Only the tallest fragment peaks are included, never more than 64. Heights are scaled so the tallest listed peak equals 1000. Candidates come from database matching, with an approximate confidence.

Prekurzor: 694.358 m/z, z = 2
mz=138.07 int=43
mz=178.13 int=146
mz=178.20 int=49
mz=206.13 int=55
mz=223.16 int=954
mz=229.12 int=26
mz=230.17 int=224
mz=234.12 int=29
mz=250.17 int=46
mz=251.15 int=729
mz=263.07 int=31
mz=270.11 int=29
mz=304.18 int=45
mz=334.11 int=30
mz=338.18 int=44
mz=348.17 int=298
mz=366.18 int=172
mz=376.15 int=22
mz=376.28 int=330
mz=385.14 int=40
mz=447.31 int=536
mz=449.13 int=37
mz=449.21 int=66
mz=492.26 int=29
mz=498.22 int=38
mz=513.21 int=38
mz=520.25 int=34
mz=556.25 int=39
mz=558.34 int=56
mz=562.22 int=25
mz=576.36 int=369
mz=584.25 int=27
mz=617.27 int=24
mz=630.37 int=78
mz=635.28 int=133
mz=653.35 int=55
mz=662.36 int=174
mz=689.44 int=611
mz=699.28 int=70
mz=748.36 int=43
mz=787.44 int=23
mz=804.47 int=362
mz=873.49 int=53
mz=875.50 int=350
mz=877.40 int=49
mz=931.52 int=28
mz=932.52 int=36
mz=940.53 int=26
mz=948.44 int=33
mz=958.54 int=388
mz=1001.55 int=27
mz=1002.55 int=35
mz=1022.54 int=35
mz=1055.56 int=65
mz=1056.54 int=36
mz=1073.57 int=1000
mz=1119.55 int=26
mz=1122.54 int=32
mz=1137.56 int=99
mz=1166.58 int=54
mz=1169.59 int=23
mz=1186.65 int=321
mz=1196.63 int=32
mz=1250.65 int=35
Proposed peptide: HLDM[Oxidation]ADLEAK[TMT6plex]
Chance of being right: 0.99
Formula: C56[13C]4H99N14[15N]O20S
Intensity explained: 87%
Cleavages seen: 9 of 9
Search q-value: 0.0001
Protein: 2-amino-3-ketobutyrate coenzyme A ligase, mitochondrial (Gcat, O88986)
Location: 175-184
Taxon: Mus musculus
Measured neutral mass: 1386.701 Da
Residues the ladder does not order: none
What each peak is:
mz=138.07 int=43 (unknown)
mz=178.13 int=146 (unknown)
mz=178.20 int=49 (unknown)
mz=206.13 int=55 (unknown)
mz=223.16 int=954 (a2)
mz=229.12 int=26 (internal LD)
mz=230.17 int=224 (whole tag)
mz=234.12 int=29 (unknown)
mz=250.17 int=46 (unknown)
mz=251.15 int=729 (b2)
mz=263.07 int=31 (internal DM[Oxidation])
mz=270.11 int=29 (unknown)
mz=304.18 int=45 (unknown)
mz=334.11 int=30 (internal DM[Oxidation]A)
mz=338.18 int=44 (a3)
mz=348.17 int=298 (b3-18)
mz=366.18 int=172 (b3)
mz=376.15 int=22 (internal LDM[Oxidation])
mz=376.28 int=330 (y1)
mz=385.14 int=40 (unknown)
mz=447.31 int=536 (y2)
mz=449.13 int=37 (internal DM[Oxidation]AD)
mz=449.21 int=66 (b4-64)
mz=492.26 int=29 (unknown)
mz=498.22 int=38 (unknown)
mz=513.21 int=38 (b4)
mz=520.25 int=34 (b5-64)
mz=556.25 int=39 (a5)
mz=558.34 int=56 (y3-18)
mz=562.22 int=25 (unknown)
mz=576.36 int=369 (y3)
mz=584.25 int=27 (b5)
mz=617.27 int=24 (unknown)
mz=630.37 int=78 (unknown)
mz=635.28 int=133 (b6-64)
mz=653.35 int=55 (unknown)
mz=662.36 int=174 (p-64^2)
mz=689.44 int=611 (y4)
mz=699.28 int=70 (b6)
mz=748.36 int=43 (b7-64)
mz=787.44 int=23 (y5-17)
mz=804.47 int=362 (y5)
mz=873.49 int=53 (unknown)
mz=875.50 int=350 (y6)
mz=877.40 int=49 (b8-64)
mz=931.52 int=28 (unknown)
mz=932.52 int=36 (unknown)
mz=940.53 int=26 (unknown)
mz=948.44 int=33 (b9-64)
mz=958.54 int=388 (y7-64)
mz=1001.55 int=27 (unknown)
mz=1002.55 int=35 (unknown)
mz=1022.54 int=35 (y7)
mz=1055.56 int=65 (unknown)
mz=1056.54 int=36 (unknown)
mz=1073.57 int=1000 (y8-64)
mz=1119.55 int=26 (y8-18)
mz=1122.54 int=32 (unknown)
mz=1137.56 int=99 (y8)
mz=1166.58 int=54 (unknown)
mz=1169.59 int=23 (unknown)
mz=1186.65 int=321 (y9-64)
mz=1196.63 int=32 (unknown)
mz=1250.65 int=35 (y9)

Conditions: Sample organism: Mus musculus. Cleavage enzyme: trypsin. Peptides were fragmented with HCD and the spectra were recorded on Orbitrap Fusion Lumos.